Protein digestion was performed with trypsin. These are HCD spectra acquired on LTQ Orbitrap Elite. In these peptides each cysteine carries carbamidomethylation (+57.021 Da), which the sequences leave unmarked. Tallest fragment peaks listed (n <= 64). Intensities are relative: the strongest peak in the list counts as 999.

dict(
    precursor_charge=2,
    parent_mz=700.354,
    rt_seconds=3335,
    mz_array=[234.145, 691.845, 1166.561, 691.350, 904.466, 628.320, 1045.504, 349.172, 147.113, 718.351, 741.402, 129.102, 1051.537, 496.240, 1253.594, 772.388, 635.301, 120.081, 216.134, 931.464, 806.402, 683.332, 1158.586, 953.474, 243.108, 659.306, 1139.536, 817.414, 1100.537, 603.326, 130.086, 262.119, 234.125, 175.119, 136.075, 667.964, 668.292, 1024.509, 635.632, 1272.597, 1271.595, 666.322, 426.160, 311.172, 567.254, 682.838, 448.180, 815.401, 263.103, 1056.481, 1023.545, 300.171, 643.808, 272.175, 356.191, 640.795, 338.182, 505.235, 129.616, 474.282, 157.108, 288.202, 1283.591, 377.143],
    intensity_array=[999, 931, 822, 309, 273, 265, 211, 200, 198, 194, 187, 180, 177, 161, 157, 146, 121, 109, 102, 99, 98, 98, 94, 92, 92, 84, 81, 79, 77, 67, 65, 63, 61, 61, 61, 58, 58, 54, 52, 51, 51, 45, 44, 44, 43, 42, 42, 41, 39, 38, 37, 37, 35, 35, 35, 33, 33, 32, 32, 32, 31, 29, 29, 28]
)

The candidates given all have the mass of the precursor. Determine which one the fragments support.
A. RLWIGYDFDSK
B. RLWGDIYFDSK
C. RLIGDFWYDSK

B

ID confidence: very strong, 99%
Interpreted peaks: 120.081 imm. F; 129.102 y1-18; 130.086 y1-17; 136.075 imm. Y; 147.113 y1; 216.134 y2-18; 234.145 y2; 263.103 int. FD; 272.175 int. LW-28; 300.171 int. LW; 349.172 y3; 496.240 y4; 628.320 b5; 659.306 y5; 691.350 prec-18^2; 691.845 prec-17^2; 741.402 b6; 772.388 y6; 904.466 b7; 1023.545 a8; 1051.537 b8; 1166.561 b9; 1253.594 b10
Looks chimeric with: QNINNVDEWLR, 2+, precursor 700.85. Ions: 175.119 y1; 243.108 b2; 288.202 y2; 356.191 b3; 474.282 y3; 603.326 y4; 718.351 y5; 931.464 y7; 1045.504 y8; 1158.586 y9